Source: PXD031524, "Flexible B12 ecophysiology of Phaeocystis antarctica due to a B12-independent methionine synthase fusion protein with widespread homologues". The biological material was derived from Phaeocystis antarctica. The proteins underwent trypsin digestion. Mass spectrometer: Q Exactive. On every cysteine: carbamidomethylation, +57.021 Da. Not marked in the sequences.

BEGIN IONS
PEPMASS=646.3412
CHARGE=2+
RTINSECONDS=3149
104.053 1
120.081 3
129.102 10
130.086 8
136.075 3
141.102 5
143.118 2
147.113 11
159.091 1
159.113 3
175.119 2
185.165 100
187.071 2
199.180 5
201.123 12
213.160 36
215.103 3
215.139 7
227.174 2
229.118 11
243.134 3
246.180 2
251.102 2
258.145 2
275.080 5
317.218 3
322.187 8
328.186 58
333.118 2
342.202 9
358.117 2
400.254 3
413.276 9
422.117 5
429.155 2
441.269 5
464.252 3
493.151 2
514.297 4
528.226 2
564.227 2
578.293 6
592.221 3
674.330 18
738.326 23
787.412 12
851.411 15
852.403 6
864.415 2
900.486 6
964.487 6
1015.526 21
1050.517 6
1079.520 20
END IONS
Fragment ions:
147.113: y1 +K
246.180: y2 +V
317.218: y3 +A
464.252: y4 +M(ox)
578.293: y5 +N
738.326: y6 +C
851.411: y7 +I
964.487: y8 +L
1079.520: y9 +D
213.160: b2 +LV
328.186: b3 +D
441.269: b4 +L
129.102: y1-H2O
130.086: y1-NH3
400.254: y4-CH4SO
514.297: y5-CH4SO
674.330: y6-CH4SO
787.412: y7-CH4SO
1015.526: y9-CH4SO
185.165: a2
413.276: a4
199.180: LI-CO internal
201.123: DL-CO internal
215.103: VD internal
227.174: LI internal
229.118: DL internal
275.080: CN internal
342.202: DLI internal
422.117: CNM(ox) internal
493.151: CNM(ox)A internal
104.053: imm M
Peptide: LVDLICNM(ox)AVK (confident, 99%)
Chemical formula: C55H98N14O17S2
Monoisotopic mass: 1290.6676 Da
Precursor error: +0.2 ppm
Share of listed intensity explained: 86%
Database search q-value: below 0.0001
Precursor neutral mass: 1290.668 Da
Order not shown by the fragments: L1-V2